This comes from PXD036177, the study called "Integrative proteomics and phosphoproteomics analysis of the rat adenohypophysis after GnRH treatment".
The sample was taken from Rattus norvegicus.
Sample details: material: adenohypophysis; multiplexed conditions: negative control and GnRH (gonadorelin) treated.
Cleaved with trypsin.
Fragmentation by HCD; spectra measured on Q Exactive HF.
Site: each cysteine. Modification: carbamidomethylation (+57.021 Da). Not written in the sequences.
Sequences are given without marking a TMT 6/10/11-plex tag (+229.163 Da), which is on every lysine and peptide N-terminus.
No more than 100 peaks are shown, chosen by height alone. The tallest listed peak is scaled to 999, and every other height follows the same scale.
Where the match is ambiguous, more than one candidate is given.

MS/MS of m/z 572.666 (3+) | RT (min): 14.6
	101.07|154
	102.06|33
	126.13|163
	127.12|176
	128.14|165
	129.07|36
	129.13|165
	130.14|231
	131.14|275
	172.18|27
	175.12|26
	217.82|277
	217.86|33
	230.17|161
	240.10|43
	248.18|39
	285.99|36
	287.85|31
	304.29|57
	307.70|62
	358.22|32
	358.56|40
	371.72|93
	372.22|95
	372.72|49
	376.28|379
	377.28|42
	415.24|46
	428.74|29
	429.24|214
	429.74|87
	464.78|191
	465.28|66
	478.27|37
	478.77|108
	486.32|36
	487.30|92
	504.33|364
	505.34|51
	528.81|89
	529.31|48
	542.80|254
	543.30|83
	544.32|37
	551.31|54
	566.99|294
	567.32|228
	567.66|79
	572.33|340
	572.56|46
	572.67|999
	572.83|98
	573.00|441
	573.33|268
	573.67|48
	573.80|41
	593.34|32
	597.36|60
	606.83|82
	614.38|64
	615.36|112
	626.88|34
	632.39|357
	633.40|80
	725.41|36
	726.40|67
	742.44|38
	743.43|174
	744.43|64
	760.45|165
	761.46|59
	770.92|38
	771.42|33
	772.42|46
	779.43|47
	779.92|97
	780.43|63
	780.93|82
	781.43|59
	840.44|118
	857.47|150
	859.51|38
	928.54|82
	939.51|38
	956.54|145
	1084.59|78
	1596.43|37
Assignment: RVEENVQQQK
How sure: 99%
Alternatives: -
Mods: only the fixed ones; Molecular formula: C67[13C]8H128N20[15N]2O23; Theoretical neutral mass: 1714.9732 Da; Matched intensity: 75%; Bonds covered: 7 of 9; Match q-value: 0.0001; Protein: Desmoplakin (Dsp, F1LMV6); Precursor neutral mass: 1714.976 Da; Stretches of unproven order: R1-E3
Interpreted peaks:
* 101.07 = imm(Q)
* 102.06 = imm(E)
* 126.13 = reporter
* 127.12 = reporter
* 128.14 = reporter
* 129.13 = reporter
* 130.14 = reporter
* 131.14 = reporter
* 230.17 = cleaved tag
* 307.70 = b3^2
* 372.22 = b4^2
* 372.72 = b4^2 M+1
* 376.28 = y1
* 377.28 = y1 M+1
* 429.24 = b5^2
* 478.77 = b6^2
* 487.30 = y2-NH3
* 504.33 = y2
* 505.34 = y2 M+1
* 542.80 = b7^2
* 543.30 = b7^2 M+1
* 566.99 = p-NH3^3
* 567.32 = p-NH3^3 M+1
* 567.66 = p-NH3^3 M+2
* 572.67 = p^3
* 573.00 = p^3 M+1
* 573.33 = p^3 M+2
* 573.67 = p^3 M+3
* 597.36 = b3-NH3
* 606.83 = b8^2
* 614.38 = b3
* 615.36 = y3-NH3
* 632.39 = y3
* 633.40 = y3 M+1
* 725.41 = b4-H2O
* 726.40 = b4-NH3
* 742.44 = y4-H2O
* 743.43 = b4
* 744.43 = b4 M+1
* 760.45 = y4
* 761.46 = y4 M+1
* 840.44 = b5-NH3
* 857.47 = b5
* 859.51 = y5
* 928.54 = a6
* 939.51 = b6-NH3
* 956.54 = b6
* 1084.59 = b7